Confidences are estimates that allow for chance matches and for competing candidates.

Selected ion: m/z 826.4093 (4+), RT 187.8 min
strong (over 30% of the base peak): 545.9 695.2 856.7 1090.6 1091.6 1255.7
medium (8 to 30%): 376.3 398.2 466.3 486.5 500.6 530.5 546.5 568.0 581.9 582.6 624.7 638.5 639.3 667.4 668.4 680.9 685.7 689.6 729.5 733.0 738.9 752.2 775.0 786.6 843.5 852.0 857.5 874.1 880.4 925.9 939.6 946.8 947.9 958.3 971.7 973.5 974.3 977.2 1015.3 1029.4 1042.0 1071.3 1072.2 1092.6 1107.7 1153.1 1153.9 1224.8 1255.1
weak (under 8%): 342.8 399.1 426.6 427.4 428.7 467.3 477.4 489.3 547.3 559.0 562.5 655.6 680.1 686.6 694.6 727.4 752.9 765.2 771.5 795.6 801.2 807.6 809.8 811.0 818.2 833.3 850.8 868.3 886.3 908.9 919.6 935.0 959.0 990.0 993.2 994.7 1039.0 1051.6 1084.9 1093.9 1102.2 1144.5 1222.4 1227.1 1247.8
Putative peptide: (tmt)-ANDHQGFYLLNSIIEHMPPESVDQYR
Confidence: 99%
PTMs: a TMT 6/10/11-plex tag on the N-terminus
Formula: C144[13C]4H221N38[15N]O45S
Calculated monoisotopic mass: 3301.6029 Da
Precursor mass error: +1.6 ppm
Explained intensity: 31%
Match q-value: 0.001
Protein match: Exportin-2 (CSE1L, P55060)
Protein's organism: Homo sapiens
Annotation: b(5)++ or b(2)-NH3 at 398.2, y(3) at 466.3, b(7)++ at 500.6, b(3) at 530.5, y(9)++ at 545.9, b(8)++ at 581.9, b(9)++ at 638.5, b(4) at 667.4, b(4) isotope at 668.4, b(11)++ at 752.2, y(13)++ at 801.2, b(13)++ at 852.0, b(23)+++ at 946.8, y(16)++ at 958.3, b(16)++ at 1042.0, y(18)++ at 1071.3, y(9) at 1090.6, y(9) isotope at 1091.6, y(21)++ at 1255.1

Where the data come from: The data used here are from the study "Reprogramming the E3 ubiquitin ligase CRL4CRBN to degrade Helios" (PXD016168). Sample source (organism): Homo sapiens. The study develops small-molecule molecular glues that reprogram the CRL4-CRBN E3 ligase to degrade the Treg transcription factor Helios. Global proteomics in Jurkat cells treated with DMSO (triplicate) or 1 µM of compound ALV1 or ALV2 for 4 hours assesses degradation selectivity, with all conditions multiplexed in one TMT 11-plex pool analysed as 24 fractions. Recorded for this sample: run type: fraction series; strain: Jurkat; material: cells; health: T-cell acute lymphoblastic leukemia cell line; time: 4 hours; tmt channels: vehicle (DMSO) x3, ALV1 1 µM, ALV2 1 µM; fraction: 17. Digestion protease: trypsin. The instrument was Orbitrap Fusion Lumos, and the fragmentation method was CID. Fragment m/z values are accurate only to about 0.5.